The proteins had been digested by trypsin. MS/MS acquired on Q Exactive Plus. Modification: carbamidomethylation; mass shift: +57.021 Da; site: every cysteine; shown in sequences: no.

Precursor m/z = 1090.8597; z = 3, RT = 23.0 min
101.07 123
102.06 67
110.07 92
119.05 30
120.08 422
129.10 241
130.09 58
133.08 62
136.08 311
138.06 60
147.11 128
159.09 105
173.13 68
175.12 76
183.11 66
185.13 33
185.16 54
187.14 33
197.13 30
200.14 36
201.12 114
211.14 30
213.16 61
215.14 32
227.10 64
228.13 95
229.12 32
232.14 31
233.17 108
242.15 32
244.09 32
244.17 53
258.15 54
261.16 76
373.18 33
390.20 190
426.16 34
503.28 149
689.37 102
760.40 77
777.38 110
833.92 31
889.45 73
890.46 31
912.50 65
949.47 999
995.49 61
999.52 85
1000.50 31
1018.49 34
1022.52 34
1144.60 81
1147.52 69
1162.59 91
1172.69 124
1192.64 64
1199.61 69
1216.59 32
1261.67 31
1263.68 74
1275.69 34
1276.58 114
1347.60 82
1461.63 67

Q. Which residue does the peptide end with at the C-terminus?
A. K, that is, lysine.

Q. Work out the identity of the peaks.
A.
m/z 120.08: imm. F
m/z 136.08: imm. Y
m/z 129.10: y1-H2O
m/z 390.20: y3
m/z 503.28: y4
m/z 147.11: y1
m/z 101.07: imm. Q
m/z 1276.58: y10
m/z 159.09: imm. W
m/z 689.37: y5
m/z 1162.59: b10
m/z 999.52: b9
m/z 1347.60: y11
m/z 1144.60: b10-H2O
m/z 760.40: y6
m/z 889.45: y7
m/z 1147.52: y9
m/z 102.06: imm. E
m/z 1461.63: y12
m/z 130.09: y1-NH3
m/z 258.15: y2-H2O
m/z 1275.69: b11
m/z 1018.49: y8
m/z 373.18: y3-NH3

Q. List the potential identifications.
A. GLKLEESLEYLQFMQNAEEEEAWINEK
Estimated probability: 0.99
Other candidates: none in contention

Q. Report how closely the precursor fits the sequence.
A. Taking 1090.8552 as the calculated m/z, the error equals +4.1 ppm.